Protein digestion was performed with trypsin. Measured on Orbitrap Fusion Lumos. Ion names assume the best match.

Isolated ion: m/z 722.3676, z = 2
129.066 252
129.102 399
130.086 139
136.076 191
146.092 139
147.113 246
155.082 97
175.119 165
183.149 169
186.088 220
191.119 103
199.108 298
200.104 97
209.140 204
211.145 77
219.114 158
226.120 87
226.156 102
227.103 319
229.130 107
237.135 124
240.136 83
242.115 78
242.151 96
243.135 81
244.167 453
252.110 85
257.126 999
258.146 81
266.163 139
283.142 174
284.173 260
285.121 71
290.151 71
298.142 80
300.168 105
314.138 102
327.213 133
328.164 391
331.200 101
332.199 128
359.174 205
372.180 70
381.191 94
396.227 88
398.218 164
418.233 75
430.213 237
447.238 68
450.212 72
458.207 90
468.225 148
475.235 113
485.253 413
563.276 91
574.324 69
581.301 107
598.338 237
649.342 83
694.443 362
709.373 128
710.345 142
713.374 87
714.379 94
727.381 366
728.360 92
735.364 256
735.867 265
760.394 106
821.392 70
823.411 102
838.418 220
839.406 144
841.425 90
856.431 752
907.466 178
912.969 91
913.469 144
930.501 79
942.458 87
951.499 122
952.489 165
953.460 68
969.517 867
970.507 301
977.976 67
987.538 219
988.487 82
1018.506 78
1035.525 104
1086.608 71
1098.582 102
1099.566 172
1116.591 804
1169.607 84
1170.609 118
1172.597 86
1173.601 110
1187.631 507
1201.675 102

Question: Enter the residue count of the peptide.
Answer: The peptide is 13 residues long.

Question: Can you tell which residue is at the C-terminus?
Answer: Lysine, K.

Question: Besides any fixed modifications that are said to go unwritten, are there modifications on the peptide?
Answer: No.

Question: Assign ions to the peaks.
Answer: 129.066 is b2, 129.102 is y1-H2O, 130.086 is y1-NH3, 147.113 is y1, 229.130 is a3, 257.126 is b3, 266.163 is y2-H2O, 284.173 is y2, 300.168 is a4, 328.164 is b4, 332.199 is internal AFL, 372.180 is internal LEE, 381.191 is y3-NH3, 398.218 is y3, 447.238 is a5, 458.207 is b5-NH3, 468.225 is y4-NH3, 475.235 is b5, 485.253 is y4, 581.301 is y5-NH3, 598.338 is y5, 649.342 is y11-H2O²⁺, 709.373 is y6-H2O, 710.345 is y6-NH3, 713.374 is p-H2O²⁺, 727.381 is y6, 838.418 is y7-H2O, 839.406 is y7-NH3, 856.431 is y7, 942.458 is b9-NH3, 951.499 is y8-H2O, 952.489 is y8-NH3, 969.517 is y8, 1098.582 is y9-H2O, 1099.566 is y9-NH3, 1116.591 is y9, 1169.607 is y10-H2O, 1170.609 is y10-NH3, 1187.631 is y10

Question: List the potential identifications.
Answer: AGQAFLEELSNHK (0.99)

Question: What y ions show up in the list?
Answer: y1, y2, y3, y4, y5, y6, y7, y8, y9 and y10.